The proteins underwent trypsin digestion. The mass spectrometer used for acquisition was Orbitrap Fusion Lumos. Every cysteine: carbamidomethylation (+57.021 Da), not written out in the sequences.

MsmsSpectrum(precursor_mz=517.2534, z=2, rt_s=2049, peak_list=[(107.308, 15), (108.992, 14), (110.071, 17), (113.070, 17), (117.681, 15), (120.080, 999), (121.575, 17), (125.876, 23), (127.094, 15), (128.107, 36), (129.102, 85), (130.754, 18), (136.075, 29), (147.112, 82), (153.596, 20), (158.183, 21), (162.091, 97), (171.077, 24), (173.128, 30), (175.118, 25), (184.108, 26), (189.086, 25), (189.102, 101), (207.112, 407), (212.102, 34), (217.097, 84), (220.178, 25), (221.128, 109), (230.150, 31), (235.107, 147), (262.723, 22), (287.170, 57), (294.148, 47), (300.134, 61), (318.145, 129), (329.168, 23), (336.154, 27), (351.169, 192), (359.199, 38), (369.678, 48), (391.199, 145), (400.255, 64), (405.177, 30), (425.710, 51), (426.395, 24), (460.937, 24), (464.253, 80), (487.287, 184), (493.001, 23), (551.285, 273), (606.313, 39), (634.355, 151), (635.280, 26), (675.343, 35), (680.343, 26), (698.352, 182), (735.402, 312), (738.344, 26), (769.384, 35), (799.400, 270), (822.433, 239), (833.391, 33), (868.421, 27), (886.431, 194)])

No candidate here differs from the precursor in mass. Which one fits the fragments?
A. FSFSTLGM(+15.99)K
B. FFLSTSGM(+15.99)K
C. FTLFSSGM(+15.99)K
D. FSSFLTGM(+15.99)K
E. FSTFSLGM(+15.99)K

E

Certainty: almost certain
Explained peaks:
147.112: y1
294.148: y2
351.169: y3
464.253: y4
551.285: y5
698.352: y6
799.400: y7
886.431: y8
235.107: b2
336.154: b3
129.102: y1-H2O
230.150: y2-CH4SO
287.170: y3-CH4SO
400.255: y4-CH4SO
487.287: y5-CH4SO
634.355: y6-CH4SO
680.343: y6-H2O
735.402: y7-CH4SO
391.199: y7-H2O²⁺
822.433: y8-CH4SO
868.421: y8-H2O
217.097: b2-H2O
318.145: b3-H2O
207.112: a2
171.077: internal-ST-H2O
189.086: internal-ST
405.177: internal-SLGM(+15.99)
120.080: imm(F)